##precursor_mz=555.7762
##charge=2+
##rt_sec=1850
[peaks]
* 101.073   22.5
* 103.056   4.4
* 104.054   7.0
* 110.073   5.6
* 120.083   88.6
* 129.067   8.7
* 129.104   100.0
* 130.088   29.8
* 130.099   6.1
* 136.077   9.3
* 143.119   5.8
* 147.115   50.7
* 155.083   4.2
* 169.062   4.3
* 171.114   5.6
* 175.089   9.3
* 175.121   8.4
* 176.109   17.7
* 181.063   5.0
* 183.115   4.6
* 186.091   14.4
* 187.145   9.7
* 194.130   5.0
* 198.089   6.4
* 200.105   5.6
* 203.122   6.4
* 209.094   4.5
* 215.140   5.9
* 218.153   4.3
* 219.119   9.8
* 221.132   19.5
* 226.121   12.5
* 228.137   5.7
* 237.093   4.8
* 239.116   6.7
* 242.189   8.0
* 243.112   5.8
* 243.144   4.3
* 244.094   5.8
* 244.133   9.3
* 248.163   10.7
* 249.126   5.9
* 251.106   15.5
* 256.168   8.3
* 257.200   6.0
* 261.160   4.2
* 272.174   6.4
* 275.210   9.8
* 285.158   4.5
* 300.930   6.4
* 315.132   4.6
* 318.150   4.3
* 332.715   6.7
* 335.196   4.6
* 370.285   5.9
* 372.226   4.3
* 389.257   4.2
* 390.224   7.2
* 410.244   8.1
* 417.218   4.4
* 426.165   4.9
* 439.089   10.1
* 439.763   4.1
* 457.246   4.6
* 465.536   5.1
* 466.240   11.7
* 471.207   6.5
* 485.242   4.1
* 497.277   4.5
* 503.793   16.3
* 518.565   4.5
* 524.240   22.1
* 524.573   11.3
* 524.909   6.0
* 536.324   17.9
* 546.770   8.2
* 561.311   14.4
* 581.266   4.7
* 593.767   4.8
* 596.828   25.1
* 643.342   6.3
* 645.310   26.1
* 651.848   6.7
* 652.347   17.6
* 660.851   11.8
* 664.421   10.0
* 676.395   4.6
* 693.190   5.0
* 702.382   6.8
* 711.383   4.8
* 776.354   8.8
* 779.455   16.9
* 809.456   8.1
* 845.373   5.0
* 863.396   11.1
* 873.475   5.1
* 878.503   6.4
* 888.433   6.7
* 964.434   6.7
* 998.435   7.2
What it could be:
1) MREIDMSTK, very strong
Modified residues: none; Formula: C44H79N13O16S2; Calculated mass: 1109.5209 Da; Precursor mass error: +15.2 ppm; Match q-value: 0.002; Order not fixed by the main ion series: M1-I4
Annotation: imm. M (104.054), y1-18 (129.104), y1-17 (130.088), y1 (147.115), y2 (248.163), y3 (335.196), y4 (466.240), precursor-18(2+) (546.770), y5 (581.266), b5 (645.310), b6 (776.354), b7-18 (845.373), b7 (863.396), b8 (964.434)

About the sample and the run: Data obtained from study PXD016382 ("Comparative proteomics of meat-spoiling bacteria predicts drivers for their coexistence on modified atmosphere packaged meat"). Conditions of this sample: material: bacterial cells; medium: meat simulation medium; time: exponential growth phase. Enzyme used for proteolysis: trypsin. The instrument was Q Exactive HF-X, and the fragmentation method was HCD.